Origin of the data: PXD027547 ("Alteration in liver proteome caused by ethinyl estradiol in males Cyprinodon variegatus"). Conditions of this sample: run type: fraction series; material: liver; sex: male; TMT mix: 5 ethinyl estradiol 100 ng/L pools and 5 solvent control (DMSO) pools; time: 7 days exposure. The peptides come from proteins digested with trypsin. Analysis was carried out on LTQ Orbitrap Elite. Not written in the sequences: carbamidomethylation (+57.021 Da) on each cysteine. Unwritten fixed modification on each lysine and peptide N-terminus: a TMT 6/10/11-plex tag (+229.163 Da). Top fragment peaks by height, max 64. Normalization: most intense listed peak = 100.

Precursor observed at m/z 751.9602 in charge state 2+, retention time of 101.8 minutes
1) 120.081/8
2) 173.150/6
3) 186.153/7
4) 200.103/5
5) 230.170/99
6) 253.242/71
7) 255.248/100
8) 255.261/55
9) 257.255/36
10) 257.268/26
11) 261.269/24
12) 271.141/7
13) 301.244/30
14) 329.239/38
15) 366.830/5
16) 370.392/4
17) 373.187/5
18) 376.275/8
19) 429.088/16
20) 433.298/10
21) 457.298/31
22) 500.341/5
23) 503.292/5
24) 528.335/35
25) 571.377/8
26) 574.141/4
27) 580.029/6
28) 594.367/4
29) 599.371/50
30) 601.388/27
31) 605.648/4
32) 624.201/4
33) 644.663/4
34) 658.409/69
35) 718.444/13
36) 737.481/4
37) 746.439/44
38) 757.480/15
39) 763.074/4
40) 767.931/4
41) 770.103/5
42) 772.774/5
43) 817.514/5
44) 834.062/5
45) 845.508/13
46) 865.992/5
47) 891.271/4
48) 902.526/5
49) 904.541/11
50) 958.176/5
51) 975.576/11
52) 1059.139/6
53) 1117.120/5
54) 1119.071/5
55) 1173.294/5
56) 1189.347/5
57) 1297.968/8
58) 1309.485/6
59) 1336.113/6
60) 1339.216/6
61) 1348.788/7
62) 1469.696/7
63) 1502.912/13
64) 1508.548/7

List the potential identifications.
VQAAFVGPAGK [0.99]

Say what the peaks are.
immonium F	120.081
cleaved tag	230.170
int(QAA)	271.141
a1	301.244
b1	329.239
y1	376.275
y2	433.298
b2	457.298
a3	500.341
b3	528.335
a4	571.377
b4	599.371
y4	601.388
y5	658.409
a5	718.444
b5	746.439
y6	757.480
a6	817.514
b6	845.508
b7	902.526
y7	904.541
y8	975.576
precursor	1502.912

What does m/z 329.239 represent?
The ion b1 gives the peak at m/z 329.239; it corresponds to the first residue (V), charge 1+.

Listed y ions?
y1, y2, y4, y5, y6, y7 and y8.

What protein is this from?
Plexin b2a, tandem duplicate 1 (A0A3Q2FL82), residues 280 to 290 (other genes whose proteins hold it: 2).